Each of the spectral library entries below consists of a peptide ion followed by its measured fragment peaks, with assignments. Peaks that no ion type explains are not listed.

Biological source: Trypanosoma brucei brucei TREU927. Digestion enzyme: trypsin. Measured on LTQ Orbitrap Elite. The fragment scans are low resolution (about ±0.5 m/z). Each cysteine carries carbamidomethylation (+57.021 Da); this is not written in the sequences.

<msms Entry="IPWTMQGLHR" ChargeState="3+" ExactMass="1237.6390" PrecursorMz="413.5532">
<mz>375.98 563.47 514.94 482.36 312.18 175.06 211.14 183.22</mz>
<RelativeIntensity>100.0 69.2 26.5 5.6 4.8 4.0 2.5 2.2</RelativeIntensity>
<label>"y9^3" "y9^2" "y8^2" "y4" "y2" "y1" "b2" "a2"</label>
</msms>
Confidence: secure, 99%

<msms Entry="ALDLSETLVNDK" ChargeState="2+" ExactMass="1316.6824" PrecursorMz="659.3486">
<mz>650.09 905.54 376.14 300.18 1133.61 475.22 588.20 906.58 689.47 942.62 818.49 1018.65 629.14 385.25 558.41 413.27 943.60</mz>
<RelativeIntensity>100.0 98.5 66.8 63.2 56.2 45.0 42.8 41.5 41.2 37.7 31.8 30.3 29.3 29.1 29.1 26.8 22.0</RelativeIntensity>
<label>"precursor-18^2" "y8" "y3" "b3" "y10" "y4" "y5" "y8 13C" "y6" "b9" "y7" "y9" "b6" "a4" "y10-18^2" "b4" "b9 13C"</label>
</msms>
Confidence: secure, 99%

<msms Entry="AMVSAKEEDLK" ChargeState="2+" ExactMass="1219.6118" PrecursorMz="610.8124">
<mz>961.48 260.15 509.92 962.47 919.52 761.49 460.36 1018.63 633.37 920.48 832.50 203.07 1074.62 1019.66 242.22 575.29 846.54 375.27 302.07 500.82 504.38 717.40 762.50 1075.62 442.31 847.53 699.48 175.08</mz>
<RelativeIntensity>100.0 61.5 58.1 44.3 37.5 18.1 17.3 16.2 14.6 14.4 14.4 12.5 9.1 8.4 7.5 7.1 6.9 6.7 6.3 5.6 5.6 5.5 5.4 4.7 4.6 4.6 3.7 3.6</RelativeIntensity>
<label>"b9" "y2" "y9^2" "b9 13C" "y8" "y6" "b5 or y8^2" "y9" "y5" "y8 13C" "y7" "b2" "b10" "y9 13C" "y2-18" "y10^2" "b8" "y3" "b3" "y9-18^2" "y4" "b7" "y6 13C" "b10 13C" "b5-18" "b8 13C" "b7-18" "a2"</label>
</msms>
Confidence: secure, 99%